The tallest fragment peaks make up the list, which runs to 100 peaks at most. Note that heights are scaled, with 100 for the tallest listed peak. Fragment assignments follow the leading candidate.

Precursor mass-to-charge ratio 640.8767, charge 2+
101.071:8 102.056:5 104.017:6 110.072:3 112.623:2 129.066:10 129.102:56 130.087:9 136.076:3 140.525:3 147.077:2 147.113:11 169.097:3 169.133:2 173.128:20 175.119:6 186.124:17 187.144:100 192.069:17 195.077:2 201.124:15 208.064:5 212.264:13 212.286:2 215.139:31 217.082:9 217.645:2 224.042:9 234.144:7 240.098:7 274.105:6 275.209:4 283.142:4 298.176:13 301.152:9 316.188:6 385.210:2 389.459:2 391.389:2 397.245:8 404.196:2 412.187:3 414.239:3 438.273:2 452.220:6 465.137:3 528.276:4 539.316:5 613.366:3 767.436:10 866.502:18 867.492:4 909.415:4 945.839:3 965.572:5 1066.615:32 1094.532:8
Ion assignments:
147.113  y1+ +K
275.209  y2+ +K
438.273  y3+ +Y
539.316  y4+ +T
767.436  y6+ +VE
866.502  y7+ +V
965.572  y8+ +V
1066.615  y9+ +T
215.139  b2+ +TI
316.188  b3+ +T
129.102  y1-H2O+
130.087  y1-NH3+
298.176  b3-H2O+
397.245  b4-H2O+
187.144  a2+
173.128  internal TV-CO
201.124  internal TV
102.056  Imm-E
136.076  Imm-Y
Top candidate: TITVVVETYKK
Confidence in the match: confident, 99%
Mods: none
Precursor mass error: +0.1 ppm

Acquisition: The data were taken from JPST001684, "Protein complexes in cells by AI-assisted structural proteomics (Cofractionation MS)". The sample was prepared from Bacillus subtilis subsp. subtilis str. 168. Recorded for this sample: strain: 168. The proteins had been digested by trypsin. Data were collected on Q Exactive.